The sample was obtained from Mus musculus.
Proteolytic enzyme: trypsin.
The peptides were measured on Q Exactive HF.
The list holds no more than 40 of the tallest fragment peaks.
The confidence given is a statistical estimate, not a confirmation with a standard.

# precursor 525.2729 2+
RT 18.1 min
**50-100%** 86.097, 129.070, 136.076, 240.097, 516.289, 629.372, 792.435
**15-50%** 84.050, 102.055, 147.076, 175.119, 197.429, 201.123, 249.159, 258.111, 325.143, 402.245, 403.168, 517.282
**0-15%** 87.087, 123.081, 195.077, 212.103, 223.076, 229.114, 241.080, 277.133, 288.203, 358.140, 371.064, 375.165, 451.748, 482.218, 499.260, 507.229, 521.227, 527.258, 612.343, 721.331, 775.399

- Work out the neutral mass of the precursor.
  That works out to 1048.531 Da: (m/z − 1.00728) × 2.

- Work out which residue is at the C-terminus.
  Arginine (R).

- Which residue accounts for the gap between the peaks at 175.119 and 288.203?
  Measured gap 113.084 versus residue mass 113.084: a match to leucine or isoleucine (L/I).

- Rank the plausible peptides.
  EQYINNLR (almost certain, 99%)

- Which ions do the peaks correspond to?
  516.289 -> y_4, 136.076 -> immonium Y, 792.435 -> y_6, 240.097 -> b_2-H2O, 629.372 -> y_5, 86.097 -> immonium L/I, 258.111 -> b_2, 102.055 -> a_1, 175.119 -> y_1, 402.245 -> y_3, 499.260 -> y_4-NH3, 288.203 -> y_2, 241.080 -> b_2-NH3, 612.343 -> y_5-NH3